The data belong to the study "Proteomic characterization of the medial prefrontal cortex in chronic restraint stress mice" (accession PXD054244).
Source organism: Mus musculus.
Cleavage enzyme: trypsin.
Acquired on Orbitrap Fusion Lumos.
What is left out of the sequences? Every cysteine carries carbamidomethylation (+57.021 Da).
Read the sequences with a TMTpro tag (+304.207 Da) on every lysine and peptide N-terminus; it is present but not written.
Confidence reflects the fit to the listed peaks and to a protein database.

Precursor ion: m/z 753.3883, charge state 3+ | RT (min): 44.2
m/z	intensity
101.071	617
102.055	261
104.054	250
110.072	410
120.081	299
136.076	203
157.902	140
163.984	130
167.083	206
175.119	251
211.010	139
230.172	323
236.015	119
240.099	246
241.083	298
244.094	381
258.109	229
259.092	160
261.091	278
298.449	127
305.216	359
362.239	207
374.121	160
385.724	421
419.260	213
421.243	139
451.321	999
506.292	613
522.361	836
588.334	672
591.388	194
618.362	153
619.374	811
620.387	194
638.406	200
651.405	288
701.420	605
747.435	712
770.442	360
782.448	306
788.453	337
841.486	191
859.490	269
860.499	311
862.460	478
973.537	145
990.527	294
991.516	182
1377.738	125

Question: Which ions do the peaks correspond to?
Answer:
451.321: y1 +K
522.361: y2 +A
651.405: y3 +E
782.448: y4 +M
419.260: b1 +N
506.292: b2 +S
619.374: b3 +L
747.435: b4 +Q
862.460: b5 +D
990.527: b6 +Q
591.388: a3
374.121: DEE internal
101.071: imm. Q
102.055: imm. E
104.054: imm. M
305.216: tag ion

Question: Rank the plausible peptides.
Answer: NSLQDQLDEEMEAK
How sure: 0.99
Close rivals: none

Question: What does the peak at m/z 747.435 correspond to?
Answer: The signal at m/z 747.435 corresponds to b4, namely the first 4 residues (NSLQ), charge 1+.

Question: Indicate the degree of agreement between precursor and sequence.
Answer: theoretical_mz=753.3871; error=+1.7 ppm.

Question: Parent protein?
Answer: Myosin-11 (Myh11, O08638), residues 1346 to 1359.

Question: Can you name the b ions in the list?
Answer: b1, b2, b3, b4, b5 and b6.